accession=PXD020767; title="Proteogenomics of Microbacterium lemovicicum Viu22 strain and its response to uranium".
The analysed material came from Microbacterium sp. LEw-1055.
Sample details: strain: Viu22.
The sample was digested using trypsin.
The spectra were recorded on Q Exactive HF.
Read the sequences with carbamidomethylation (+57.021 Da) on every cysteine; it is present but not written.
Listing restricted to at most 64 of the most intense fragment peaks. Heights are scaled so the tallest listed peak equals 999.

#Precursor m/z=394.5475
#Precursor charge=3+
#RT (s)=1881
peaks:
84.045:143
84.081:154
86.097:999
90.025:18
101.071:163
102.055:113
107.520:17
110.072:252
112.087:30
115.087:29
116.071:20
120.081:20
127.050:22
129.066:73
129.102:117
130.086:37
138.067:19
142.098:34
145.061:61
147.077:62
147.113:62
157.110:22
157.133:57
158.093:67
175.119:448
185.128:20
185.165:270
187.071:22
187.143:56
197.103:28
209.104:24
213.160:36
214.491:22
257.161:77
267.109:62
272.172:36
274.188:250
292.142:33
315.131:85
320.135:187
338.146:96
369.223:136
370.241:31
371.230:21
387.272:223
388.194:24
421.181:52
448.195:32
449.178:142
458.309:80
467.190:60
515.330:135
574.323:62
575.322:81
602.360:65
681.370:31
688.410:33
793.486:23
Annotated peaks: immonium L/I (86.097) | y1+ (175.119) | internal LV-CO (185.165) | immonium H (110.072) | y2+ (274.188) | y3+ (387.272) | b3-H2O+ (320.135) | internal GA-CO (101.071) | immonium E-H2O (84.045) | b4-H2O+ (449.178) | y5+ (515.330) | a1+ (102.055) | b3+ (338.146) | y4+ (458.309) | y2-NH3+ (257.161) | internal GA (129.066) | y1-NH3+ (158.093) | y6+ (602.360) | internal HE (267.109) | internal SG (145.061) | b4+ (467.190) | internal AL-CO (157.133) | internal LV (213.160) | y3-NH3+ (370.241) | immonium R-NH3 (112.087) | internal AH (209.104) | internal SG-H2O (127.050) | y1-H2O+ (157.110) | internal AL (185.128)
Candidate: EAHEISGALVR [0.99]
Formula: C50H84N16O17
Theoretical neutral mass: 1180.6200 Da
Error: +0.5 ppm
Bond coverage: 8 of 10
Precursor neutral mass: 1180.621 Da
Stretches of unproven order: E1-H3